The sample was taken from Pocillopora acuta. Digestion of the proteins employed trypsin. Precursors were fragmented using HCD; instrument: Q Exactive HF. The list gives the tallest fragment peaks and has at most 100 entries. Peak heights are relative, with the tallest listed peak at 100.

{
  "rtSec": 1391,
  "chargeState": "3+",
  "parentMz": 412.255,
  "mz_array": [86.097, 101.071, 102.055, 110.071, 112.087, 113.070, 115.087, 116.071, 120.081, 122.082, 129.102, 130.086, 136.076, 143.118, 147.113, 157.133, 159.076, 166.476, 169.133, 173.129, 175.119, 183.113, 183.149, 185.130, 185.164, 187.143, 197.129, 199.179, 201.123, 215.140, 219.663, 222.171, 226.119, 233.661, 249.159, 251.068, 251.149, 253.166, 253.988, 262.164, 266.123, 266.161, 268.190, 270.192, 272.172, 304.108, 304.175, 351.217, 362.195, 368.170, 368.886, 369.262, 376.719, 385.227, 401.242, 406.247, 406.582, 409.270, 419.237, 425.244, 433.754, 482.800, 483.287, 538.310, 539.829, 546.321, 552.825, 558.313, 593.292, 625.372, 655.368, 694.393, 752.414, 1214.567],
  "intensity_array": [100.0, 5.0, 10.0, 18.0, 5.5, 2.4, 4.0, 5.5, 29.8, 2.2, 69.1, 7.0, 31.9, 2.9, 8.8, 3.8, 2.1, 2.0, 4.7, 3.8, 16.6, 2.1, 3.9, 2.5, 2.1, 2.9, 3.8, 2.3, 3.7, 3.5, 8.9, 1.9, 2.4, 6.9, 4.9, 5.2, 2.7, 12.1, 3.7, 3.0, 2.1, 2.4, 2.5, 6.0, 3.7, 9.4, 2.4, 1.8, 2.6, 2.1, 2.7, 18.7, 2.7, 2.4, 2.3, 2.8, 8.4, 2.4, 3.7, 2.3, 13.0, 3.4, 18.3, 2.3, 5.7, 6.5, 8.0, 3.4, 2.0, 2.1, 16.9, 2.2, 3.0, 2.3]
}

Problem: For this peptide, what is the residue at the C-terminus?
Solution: The residue is arginine (R).

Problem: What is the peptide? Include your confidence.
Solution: IRVPPPRFPR (99%)

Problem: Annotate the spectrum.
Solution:
* 86.10 = immonium L/I
* 120.08 = immonium F
* 369.26 = b3
* 483.29 = y8²⁺
* 655.37 = y5-NH3
* 175.12 = y1
* 433.75 = y7²⁺
* 253.17 = b2-NH3
* 406.58 = parent-NH3³⁺
* 552.83 = y9-NH3²⁺
* 233.66 = b4²⁺
* 270.19 = b2
* 112.09 = immonium R-NH3
* 169.13 = internal VP-CO
* 197.13 = internal VP
* 419.24 = y3
* 272.17 = y2
* 558.31 = y4-NH3
* 752.41 = y6-NH3
* 376.72 = y6-NH3²⁺
* 304.18 = internal RF
* 385.23 = y6²⁺
* 425.24 = y7-NH3²⁺
* 351.22 = internal PPR

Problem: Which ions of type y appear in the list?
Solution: y1, y2, y3, y6, y7 and y8.